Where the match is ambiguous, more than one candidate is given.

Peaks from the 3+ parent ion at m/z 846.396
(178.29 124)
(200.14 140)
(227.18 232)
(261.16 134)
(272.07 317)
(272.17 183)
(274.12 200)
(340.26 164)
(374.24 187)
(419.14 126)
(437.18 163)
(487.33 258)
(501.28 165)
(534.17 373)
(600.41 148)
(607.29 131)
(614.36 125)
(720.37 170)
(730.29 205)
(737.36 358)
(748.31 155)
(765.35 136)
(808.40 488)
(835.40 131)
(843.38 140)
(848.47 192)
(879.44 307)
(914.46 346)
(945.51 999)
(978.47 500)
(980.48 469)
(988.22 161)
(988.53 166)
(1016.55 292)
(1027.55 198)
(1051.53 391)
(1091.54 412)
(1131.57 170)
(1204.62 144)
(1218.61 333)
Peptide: C(+57.02)Q(-17.03)FDLTLSEELSDAPSFITQPR [weak]
Observed mass: 2536.166 Da
Assigned peaks:
- 261.16: int FI
- 272.07: b2
- 272.17: y2
- 419.14: b3
- 501.28: y4
- 534.17: b4
- 614.36: y5
- 730.29: b6-H2O
- 748.31: b6
- 843.38: b7-H2O
- 848.47: y7
- 945.51: y8
- 1016.55: y9
- 1051.53: y19-NH3^2+
- 1131.57: y10
- 1218.61: y11

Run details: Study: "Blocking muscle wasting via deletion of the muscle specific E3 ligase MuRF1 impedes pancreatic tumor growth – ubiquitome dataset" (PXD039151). Sample organism: Mus musculus. The digestion used trypsin. Spectra were acquired by HCD fragmentation; the instrument was Orbitrap Fusion Lumos.